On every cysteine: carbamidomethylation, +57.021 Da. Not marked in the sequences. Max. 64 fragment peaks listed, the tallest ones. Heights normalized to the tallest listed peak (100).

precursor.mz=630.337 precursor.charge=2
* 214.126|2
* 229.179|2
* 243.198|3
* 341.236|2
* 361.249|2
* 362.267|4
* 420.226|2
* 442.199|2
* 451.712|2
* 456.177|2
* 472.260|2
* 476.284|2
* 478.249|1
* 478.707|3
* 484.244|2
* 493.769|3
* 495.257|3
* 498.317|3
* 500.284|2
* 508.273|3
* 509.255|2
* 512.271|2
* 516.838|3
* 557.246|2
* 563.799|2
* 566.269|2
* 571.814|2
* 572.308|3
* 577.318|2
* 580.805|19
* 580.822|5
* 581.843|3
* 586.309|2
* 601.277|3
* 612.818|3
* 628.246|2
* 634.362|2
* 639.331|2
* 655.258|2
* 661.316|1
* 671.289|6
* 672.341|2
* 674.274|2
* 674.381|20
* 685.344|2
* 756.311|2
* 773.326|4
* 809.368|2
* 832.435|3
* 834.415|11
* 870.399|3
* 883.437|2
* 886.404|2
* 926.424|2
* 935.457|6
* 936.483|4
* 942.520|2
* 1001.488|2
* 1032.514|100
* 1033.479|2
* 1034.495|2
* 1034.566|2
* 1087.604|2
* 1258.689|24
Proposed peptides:
1. VKPTCPTDTLK, 99%
Modifications: only the fixed ones
Molecular formula: C54H94N14O18S
Monoisotopic mass: 1258.6591 Da
Share of listed intensity explained: 53%
Protein's organism: Arabidopsis thaliana
Precursor neutral mass: 1258.659 Da
Cleavage: one end was not made by the enzyme
Assignments: 1032.514: y9, 674.381: y6, 580.805: y10++, 834.415: y7, 935.457: y8, 476.284: y4, 361.249: y3, 571.814: y10-H2O++, 557.246: int PTCPT, 586.309: b5, 577.318: y5

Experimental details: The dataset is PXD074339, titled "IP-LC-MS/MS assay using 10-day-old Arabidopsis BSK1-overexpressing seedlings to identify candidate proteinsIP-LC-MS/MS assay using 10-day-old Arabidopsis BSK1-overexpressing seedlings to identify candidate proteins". Sample organism: Arabidopsis thaliana. The study seeks proteins that interact with the kinase BSK1 in Arabidopsis. Experimental condition: material: seedlings; time: 10 days; extract: anti-GFP immunoprecipitation. enzyme=trypsin. Instrument: timsTOF Pro, CID.